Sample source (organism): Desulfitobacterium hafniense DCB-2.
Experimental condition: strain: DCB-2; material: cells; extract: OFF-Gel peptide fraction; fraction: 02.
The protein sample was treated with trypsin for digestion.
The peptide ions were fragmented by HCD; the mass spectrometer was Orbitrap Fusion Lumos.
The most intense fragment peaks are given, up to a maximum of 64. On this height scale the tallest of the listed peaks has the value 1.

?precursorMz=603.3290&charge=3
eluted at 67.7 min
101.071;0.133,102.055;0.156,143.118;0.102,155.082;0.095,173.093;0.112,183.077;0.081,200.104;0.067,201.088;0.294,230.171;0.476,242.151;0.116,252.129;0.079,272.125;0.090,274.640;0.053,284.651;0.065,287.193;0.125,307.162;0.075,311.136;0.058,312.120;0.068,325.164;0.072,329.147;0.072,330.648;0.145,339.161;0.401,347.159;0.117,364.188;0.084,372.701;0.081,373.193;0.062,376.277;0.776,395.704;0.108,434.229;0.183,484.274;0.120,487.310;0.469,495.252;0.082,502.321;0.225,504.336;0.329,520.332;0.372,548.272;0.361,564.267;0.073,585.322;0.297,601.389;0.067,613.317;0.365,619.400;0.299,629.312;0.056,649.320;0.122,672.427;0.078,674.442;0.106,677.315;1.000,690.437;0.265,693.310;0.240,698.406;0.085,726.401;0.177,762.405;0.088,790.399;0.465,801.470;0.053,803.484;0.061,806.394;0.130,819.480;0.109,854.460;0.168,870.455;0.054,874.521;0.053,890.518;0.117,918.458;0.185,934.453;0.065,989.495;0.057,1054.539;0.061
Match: [+229.1629]-GM[+31.9898]NELQAEAVQK[+229.1629]
How sure: 0.90
Mods: a TMT 6/10/11-plex tag on the N-terminus, dioxidation on M2 and a TMT 6/10/11-plex tag on K12
Formula: C70[13C]8H132N18[15N]2O26S
Theoretical neutral mass: 1806.9551 Da
Matched intensity: 30%
Protein: Cytochrome bd ubiquinol oxidase subunit I (Dhaf_1310, B8G248)
Protein positions: 302-313
Residues whose order the peaks leave open: M2-N3, A9-V10
Peak labels:
101.071;0.133 = Imm-Q,102.055;0.156 = Imm-E,143.118;0.102 = ?,155.082;0.095 = ?,173.093;0.112 = ?,183.077;0.081 = ?,200.104;0.067 = ?,201.088;0.294 = ?,230.171;0.476 = whole tag,242.151;0.116 = ?,252.129;0.079 = ?,272.125;0.090 = AEA internal,274.640;0.053 = ?,284.651;0.065 = ?,287.193;0.125 = b1,307.162;0.075 = ?,311.136;0.058 = QAE-H2O internal,312.120;0.068 = ?,325.164;0.072 = ?,329.147;0.072 = QAE internal,330.648;0.145 = ?,339.161;0.401 = ?,347.159;0.117 = ?,364.188;0.084 = ?,372.701;0.081 = ?,373.193;0.062 = ?,376.277;0.776 = y1,395.704;0.108 = ?,434.229;0.183 = ?,484.274;0.120 = ?,487.310;0.469 = y2-NH3,495.252;0.082 = ?,502.321;0.225 = ?,504.336;0.329 = y2,520.332;0.372 = ?,548.272;0.361 = ?,564.267;0.073 = b3,585.322;0.297 = ?,601.389;0.067 = ?,613.317;0.365 = ?,619.400;0.299 = ?,629.312;0.056 = ?,649.320;0.122 = ?,672.427;0.078 = ?,674.442;0.106 = y4,677.315;1.000 = ?,690.437;0.265 = ?,693.310;0.240 = b4,698.406;0.085 = ?,726.401;0.177 = ?,762.405;0.088 = ?,790.399;0.465 = ?,801.470;0.053 = ?,803.484;0.061 = y5,806.394;0.130 = b5,819.480;0.109 = ?,854.460;0.168 = ?,870.455;0.054 = ?,874.521;0.053 = y6,890.518;0.117 = ?,918.458;0.185 = ?,934.453;0.065 = b6,989.495;0.057 = ?,1054.539;0.061 = ?